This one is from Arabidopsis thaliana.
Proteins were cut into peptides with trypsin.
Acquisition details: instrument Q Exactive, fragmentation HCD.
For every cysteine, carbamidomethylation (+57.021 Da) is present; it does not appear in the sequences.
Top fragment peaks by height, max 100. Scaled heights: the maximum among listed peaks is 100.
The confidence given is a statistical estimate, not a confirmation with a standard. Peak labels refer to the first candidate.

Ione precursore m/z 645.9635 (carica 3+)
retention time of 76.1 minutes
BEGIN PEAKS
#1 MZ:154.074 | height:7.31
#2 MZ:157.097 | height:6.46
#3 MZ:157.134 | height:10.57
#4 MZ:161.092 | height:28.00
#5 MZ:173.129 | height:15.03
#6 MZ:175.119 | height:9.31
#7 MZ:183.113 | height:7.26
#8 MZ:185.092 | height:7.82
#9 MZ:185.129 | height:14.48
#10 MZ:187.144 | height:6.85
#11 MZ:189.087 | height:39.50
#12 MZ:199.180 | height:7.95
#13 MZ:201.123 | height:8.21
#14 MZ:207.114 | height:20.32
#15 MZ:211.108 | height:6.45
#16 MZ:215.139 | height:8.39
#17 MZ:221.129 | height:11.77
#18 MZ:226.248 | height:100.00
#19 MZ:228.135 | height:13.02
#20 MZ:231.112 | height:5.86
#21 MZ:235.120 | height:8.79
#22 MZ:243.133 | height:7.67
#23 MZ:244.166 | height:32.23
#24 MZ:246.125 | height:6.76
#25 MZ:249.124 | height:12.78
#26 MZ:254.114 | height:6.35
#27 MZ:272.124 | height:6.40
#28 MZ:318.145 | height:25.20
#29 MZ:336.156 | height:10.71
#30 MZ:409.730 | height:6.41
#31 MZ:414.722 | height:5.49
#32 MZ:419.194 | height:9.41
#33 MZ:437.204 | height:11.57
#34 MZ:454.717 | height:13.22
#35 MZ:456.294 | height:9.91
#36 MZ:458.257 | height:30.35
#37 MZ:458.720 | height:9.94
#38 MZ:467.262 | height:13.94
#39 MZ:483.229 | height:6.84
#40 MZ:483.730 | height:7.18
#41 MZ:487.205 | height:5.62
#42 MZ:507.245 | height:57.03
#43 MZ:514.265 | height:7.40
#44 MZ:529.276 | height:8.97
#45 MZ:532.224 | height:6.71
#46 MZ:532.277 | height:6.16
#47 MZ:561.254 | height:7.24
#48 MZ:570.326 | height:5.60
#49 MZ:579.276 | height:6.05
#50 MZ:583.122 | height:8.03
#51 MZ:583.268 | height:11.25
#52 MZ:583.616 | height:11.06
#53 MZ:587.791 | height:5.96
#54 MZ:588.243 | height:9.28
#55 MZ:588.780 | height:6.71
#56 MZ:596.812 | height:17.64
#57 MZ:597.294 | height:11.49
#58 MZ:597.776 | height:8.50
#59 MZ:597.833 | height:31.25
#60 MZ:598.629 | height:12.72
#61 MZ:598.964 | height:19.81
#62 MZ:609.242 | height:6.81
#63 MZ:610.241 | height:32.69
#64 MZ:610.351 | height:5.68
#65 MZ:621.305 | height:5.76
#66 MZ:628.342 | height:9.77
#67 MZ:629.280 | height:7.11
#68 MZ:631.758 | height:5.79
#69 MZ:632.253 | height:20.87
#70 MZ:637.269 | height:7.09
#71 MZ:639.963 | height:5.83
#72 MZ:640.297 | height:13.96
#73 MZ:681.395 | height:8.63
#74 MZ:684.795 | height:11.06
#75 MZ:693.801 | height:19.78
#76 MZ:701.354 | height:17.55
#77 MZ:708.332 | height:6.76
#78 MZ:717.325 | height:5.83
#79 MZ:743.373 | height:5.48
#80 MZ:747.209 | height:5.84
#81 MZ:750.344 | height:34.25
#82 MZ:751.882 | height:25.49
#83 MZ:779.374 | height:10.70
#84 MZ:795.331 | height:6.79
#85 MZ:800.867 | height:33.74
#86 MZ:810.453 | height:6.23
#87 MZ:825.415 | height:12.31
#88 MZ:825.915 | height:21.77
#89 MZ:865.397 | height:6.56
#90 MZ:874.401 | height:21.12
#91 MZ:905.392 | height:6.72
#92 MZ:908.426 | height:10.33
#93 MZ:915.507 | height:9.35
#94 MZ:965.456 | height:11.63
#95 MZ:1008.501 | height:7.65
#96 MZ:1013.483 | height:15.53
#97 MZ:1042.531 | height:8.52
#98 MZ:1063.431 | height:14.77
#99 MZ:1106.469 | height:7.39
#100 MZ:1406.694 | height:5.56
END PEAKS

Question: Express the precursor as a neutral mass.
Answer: 1934.869 Da, where the mass equals 3 times (m/z − 1.00728).

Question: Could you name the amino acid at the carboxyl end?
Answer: It is lysine (K).

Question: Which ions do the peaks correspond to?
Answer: 157.097 -> y3-H3PO4²⁺, 161.092 -> a2, 185.092 -> internal-SP, 187.144 -> internal-TL-CO, 189.087 -> b2, 215.139 -> internal-TL, 221.129 -> internal-FT-CO, 231.112 -> internal-FT-H2O, 235.120 -> internal-PH, 243.133 -> internal-LE, 244.166 -> y2, 249.124 -> internal-FT, 254.114 -> y4-NH3²⁺, 318.145 -> b3-H2O, 336.156 -> b3, 409.730 -> y8-H3PO4²⁺, 419.194 -> b4-H2O, 437.204 -> b4, 458.257 -> y9-H3PO4²⁺, 458.720 -> y8²⁺, 487.205 -> internal-LEED, 507.245 -> y9²⁺, 532.277 -> b5-H2O, 583.268 -> y15³⁺, 610.351 -> y6-H3PO4, 621.305 -> y5, 629.280 -> y11²⁺, 639.963 -> parent-H2O³⁺, 681.395 -> y7-H3PO4, 684.795 -> y12-H2O²⁺, 693.801 -> y12²⁺, 701.354 -> y13-H3PO4²⁺, 708.332 -> y6, 750.344 -> y13²⁺, 751.882 -> y14-H3PO4²⁺, 779.374 -> y7, 800.867 -> y14²⁺, 825.415 -> y15-H3PO4²⁺, 825.915 -> y15-H3PO4²⁺ isotope, 865.397 -> y15-H2O²⁺, 874.401 -> y15²⁺, 905.392 -> b8-H2O, 915.507 -> y9-H3PO4, 1013.483 -> y9

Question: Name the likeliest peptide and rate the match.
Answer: TSFTLEEDPHASPLS(+79.97)PK
Chance of being right: 0.98
Lower-ranked matches: none in contention